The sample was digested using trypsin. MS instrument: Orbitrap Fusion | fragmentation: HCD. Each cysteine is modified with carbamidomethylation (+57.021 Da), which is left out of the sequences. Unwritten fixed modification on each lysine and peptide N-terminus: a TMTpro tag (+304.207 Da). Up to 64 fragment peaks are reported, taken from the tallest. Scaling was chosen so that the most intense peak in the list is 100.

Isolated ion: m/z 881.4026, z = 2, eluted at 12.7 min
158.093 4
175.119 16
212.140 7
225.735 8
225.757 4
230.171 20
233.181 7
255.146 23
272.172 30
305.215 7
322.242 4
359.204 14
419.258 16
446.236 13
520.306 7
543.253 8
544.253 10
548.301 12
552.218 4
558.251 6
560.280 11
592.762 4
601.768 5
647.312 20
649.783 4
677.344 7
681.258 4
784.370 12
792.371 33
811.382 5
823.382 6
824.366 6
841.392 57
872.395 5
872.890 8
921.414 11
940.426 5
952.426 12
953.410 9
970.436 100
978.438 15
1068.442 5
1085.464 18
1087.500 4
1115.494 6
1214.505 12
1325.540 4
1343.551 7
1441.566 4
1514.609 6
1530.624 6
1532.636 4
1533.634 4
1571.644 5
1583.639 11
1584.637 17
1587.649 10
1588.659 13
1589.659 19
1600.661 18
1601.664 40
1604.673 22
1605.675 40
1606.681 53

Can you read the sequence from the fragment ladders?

From precursor m/z 881.4026 and charge 2+, the neutral mass comes to 1760.791 Da.

In the y series, reading runs from the C-terminus and begins at water plus a proton (19.018):
y1 175.119: +156.101 = R
y2 272.172: +97.053 = P
y3 359.204: +87.032 = S
y4 446.236: +87.032 = S
y5 560.280: +114.044 = N
y6 647.312: +87.032 = S
y7 784.370: +137.058 = H
y8 841.392: +57.022 = G
y9 970.436: +129.044 = E
y10 1085.464: +115.028 = D
y11 1214.505: +129.041 = E
y12 1343.551: +129.046 = E
MH+ - last y ion: 418.25 = N with the terminal +304.21

b series, N-terminal end first, starting from the mass of a proton (1.007):
b1 419.258: +418.251 = N with the terminal +304.21
b2 548.301: +129.043 = E
b3 677.344: +129.043 = E
b4 792.371: +115.027 = D
b5 921.414: +129.043 = E
b6 978.438: +57.024 = G
b7 1115.494: +137.056 = H

NEEDEGHSNSSPR is the matched peptide, and its calculated mass is 1760.789 Da.

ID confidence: almost certain
Peaks accounted for: y1 at 175.119; y2 at 272.172; y3 at 359.204; y4 at 446.236; y5 at 560.280; y6 at 647.312; y7 at 784.370; y8 at 841.392; y9 at 970.436; y10 at 1085.464; y11 at 1214.505; y12 at 1343.551; b1 at 419.258; b2 at 548.301; b3 at 677.344; b4 at 792.371; b5 at 921.414; b6 at 978.438; b7 at 1115.494; b7(2+) at 558.251; b8(2+) at 601.768; y1-NH3 at 158.093; y2-NH3 at 255.146; y5-NH3 at 543.253; y8-H2O at 823.382; y8-NH3 at 824.366; y9-H2O at 952.426; y9-NH3 at 953.410; y10-NH3 at 1068.442; y12-H2O at 1325.540; b8-H2O(2+) at 592.762; b9-H2O(2+) at 649.783; a2 at 520.306; a7 at 1087.500; precursor-H2O(2+) at 872.395; precursor-NH3(2+) at 872.890; whole tag at 305.215